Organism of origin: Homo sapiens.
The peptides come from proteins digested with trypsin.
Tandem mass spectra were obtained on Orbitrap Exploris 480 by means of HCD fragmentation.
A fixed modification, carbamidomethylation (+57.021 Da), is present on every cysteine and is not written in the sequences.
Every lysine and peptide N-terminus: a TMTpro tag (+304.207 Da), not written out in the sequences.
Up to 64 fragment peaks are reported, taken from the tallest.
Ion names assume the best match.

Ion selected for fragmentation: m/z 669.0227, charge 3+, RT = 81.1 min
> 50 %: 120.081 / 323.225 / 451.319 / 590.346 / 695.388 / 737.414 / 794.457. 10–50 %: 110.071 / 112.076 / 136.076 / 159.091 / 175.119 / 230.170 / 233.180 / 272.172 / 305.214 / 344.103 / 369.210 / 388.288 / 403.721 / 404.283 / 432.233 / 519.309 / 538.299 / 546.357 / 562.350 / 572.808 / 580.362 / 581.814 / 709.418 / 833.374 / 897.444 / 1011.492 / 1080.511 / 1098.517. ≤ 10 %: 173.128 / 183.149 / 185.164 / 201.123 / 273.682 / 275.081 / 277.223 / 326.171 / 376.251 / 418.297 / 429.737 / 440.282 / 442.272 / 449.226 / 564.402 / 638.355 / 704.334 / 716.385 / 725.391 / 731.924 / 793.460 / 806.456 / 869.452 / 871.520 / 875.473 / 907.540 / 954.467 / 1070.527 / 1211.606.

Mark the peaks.
451.319 is y1 +K | 580.362 is y2 +E | 695.388 is y3 +N(deam) | 794.457 is y4 +V | 907.540 is y5 +I | 404.283 is b1 +V | 519.309 is b2 +D | 590.346 is b3 +A | 737.414 is b4 +F | 897.444 is b5 +C | 954.467 is b6 +G | 1011.492 is b7 +G | 1098.517 is b8 +S | 1211.606 is b9 +I | 1080.511 is b8-H2O | 562.350 is a3 | 709.418 is a4 | 869.452 is a5 | 1070.527 is a8 | 173.128 is internal-SI-CO | 201.123 is internal-SI | 275.081 is internal-CGG | 120.081 is F immonium | 305.214 is whole tag

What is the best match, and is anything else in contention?
VDAFCGGSIVN(deam)EK [99%]

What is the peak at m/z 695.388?
That peak, m/z 695.388, is y3: the last 3 residues (NEK), charge 1+.